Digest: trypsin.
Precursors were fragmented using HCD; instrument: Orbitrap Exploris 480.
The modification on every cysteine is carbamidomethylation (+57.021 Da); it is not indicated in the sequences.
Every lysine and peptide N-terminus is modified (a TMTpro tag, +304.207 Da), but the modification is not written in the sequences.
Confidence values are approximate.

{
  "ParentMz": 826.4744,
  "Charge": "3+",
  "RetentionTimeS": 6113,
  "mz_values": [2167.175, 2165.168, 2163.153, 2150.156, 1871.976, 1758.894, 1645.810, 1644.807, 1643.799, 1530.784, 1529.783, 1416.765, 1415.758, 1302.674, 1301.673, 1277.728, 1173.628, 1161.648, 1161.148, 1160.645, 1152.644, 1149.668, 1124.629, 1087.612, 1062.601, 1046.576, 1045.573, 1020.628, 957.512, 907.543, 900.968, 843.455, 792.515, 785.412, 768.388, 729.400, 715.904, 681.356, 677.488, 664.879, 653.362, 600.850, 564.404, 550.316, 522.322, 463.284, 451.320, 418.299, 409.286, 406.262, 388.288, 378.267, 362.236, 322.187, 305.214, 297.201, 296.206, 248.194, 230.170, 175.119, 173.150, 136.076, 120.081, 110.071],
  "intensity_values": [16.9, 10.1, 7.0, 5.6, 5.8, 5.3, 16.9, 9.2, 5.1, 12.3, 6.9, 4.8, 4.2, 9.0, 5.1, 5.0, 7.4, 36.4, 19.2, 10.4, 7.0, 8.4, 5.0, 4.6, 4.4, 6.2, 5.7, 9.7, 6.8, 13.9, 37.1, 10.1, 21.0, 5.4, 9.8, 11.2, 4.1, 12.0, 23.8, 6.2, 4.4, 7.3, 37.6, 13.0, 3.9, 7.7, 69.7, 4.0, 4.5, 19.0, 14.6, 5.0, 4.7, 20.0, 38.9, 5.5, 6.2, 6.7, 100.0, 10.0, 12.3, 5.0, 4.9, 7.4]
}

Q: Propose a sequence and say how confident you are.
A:
#1 TGSMSKQELDDILK (99%)

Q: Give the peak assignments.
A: y1 at 451.320 | y2 at 564.404 | y3 at 677.488 | y4 at 792.515 | y5 at 907.543 | y6 at 1020.628 | y7 at 1149.668 | y8 at 1277.728 | b1 at 406.262 | b2 at 463.284 | b3 at 550.316 | b4 at 681.356 | b5 at 768.388 | b6²⁺ at 600.850 | b7²⁺ at 664.879 | b8²⁺ at 729.400 | b10²⁺ at 843.455 | b11²⁺ at 900.968 | b12²⁺ at 957.512 | a1 at 378.267 | a3 at 522.322 | a4 at 653.362 | cleaved tag at 305.214

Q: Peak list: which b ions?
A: b1, b2, b3, b4, b5, b6, b7, b8, b10, b11 and b12.

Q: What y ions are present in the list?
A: y1, y2, y3, y4, y5, y6, y7 and y8.

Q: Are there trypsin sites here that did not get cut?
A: 1, C-terminal to K6.